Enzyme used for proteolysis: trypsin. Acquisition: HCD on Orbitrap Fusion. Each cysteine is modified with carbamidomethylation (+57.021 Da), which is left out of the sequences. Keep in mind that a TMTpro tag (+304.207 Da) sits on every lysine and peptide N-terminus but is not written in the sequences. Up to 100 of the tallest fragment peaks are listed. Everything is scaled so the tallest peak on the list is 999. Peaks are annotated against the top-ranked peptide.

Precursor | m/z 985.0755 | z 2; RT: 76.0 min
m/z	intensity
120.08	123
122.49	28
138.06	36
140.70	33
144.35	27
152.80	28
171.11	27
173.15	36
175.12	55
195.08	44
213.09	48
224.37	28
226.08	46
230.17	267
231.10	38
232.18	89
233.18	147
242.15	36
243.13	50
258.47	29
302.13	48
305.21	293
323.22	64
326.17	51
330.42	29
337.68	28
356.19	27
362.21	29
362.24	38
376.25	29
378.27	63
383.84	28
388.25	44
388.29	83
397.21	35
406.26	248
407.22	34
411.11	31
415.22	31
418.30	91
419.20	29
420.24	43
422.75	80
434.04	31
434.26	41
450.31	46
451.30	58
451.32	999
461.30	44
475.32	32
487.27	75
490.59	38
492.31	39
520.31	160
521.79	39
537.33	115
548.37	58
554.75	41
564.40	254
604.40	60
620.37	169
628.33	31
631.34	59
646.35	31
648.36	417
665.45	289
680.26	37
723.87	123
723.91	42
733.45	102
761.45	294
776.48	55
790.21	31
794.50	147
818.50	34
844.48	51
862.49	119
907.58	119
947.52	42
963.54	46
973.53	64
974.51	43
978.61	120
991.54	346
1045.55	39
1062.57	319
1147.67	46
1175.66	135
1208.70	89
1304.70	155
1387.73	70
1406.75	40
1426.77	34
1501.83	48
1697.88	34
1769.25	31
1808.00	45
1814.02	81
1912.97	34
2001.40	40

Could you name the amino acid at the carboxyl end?
It is lysine (K).

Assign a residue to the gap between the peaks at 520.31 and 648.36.
The difference is 128.05, which corresponds to glutamine (Q), residue mass 128.06.

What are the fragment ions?
451.32 y1; 564.40 y2; 665.45 y3; 794.50 y4; 907.58 y5; 978.61 y6; 1208.70 y8; 406.26 b1; 520.31 b2; 648.36 b3; 761.45 b4; 862.49 b5; 991.54 b6; 1062.57 b7; 1175.66 b8; 1304.70 b9; 776.48 y4-H2O; 631.34 b3-NH3; 844.48 b5-H2O; 973.53 b6-H2O; 974.51 b6-NH3; 1045.55 b7-NH3; 1387.73 b10-H2O; 378.27 a1; 492.31 a2; 620.37 a3; 733.45 a4; 963.54 a6; 1147.67 a8; 213.09 TE-H2O internal; 231.10 TE internal; 242.15 QL internal; 243.13 LE internal; 302.13 TEA internal; 356.19 NQL internal; 415.22 LTEA internal; 305.21 whole tag

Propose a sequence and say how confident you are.
TNQLTEALETIK
ID confidence: near certain